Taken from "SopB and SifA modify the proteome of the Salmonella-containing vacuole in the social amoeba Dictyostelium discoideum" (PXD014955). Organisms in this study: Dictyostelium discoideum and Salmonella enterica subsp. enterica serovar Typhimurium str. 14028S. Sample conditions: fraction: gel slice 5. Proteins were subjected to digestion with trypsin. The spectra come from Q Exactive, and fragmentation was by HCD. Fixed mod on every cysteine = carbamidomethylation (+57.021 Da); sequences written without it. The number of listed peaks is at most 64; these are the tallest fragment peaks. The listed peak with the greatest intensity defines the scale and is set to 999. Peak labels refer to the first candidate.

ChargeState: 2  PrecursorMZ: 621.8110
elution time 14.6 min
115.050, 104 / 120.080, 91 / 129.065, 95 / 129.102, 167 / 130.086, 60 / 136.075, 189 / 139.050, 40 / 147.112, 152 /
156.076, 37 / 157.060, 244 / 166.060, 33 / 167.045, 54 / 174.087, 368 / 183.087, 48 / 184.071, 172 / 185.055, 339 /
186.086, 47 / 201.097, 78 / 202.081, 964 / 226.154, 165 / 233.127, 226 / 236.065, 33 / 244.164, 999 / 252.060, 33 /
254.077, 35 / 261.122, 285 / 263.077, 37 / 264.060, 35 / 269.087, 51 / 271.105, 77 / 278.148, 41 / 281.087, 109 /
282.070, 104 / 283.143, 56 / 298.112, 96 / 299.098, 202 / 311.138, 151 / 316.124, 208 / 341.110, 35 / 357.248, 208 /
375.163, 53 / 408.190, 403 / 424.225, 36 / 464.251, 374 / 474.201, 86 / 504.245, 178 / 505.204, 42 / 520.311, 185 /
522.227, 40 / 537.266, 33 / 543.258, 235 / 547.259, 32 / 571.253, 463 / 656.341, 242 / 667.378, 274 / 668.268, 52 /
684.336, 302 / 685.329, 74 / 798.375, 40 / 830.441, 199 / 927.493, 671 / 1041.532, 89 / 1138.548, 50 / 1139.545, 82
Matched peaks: immonium F = 120.080; y1-H2O = 129.102; y1-NH3 = 130.086; immonium Y = 136.075; y1 = 147.112; a2 = 174.087; b2-H2O = 184.071; b2-NH3 = 185.055; b2 = 202.081; y2-H2O = 226.154; internal PY-CO = 233.127; y2 = 244.164; internal PY = 261.122; internal YF-CO = 283.143; b3-H2O = 298.112; b3-NH3 = 299.098; internal YF = 311.138; b3 = 316.124; y3 = 357.248; internal NPY = 375.163; internal PYF = 408.190; y7(2+) = 464.251; internal YFY = 474.201; y4 = 520.311; internal PYFY = 571.253; y5 = 667.378; internal PYFYL = 684.336; y6 = 830.441; y7 = 927.493; y8 = 1041.532
Suggested sequence: NSNPYFYLPK
Posterior probability: 99%
Lower-ranked matches: n/a
Calculated monoisotopic mass: 1241.6081 Da
Intensity explained: 77%
Bond coverage: 8 of 9
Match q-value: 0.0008
Protein: Malate synthase (masA, Q8T2K9)
Location: 202-211
Precursor neutral mass: 1241.607 Da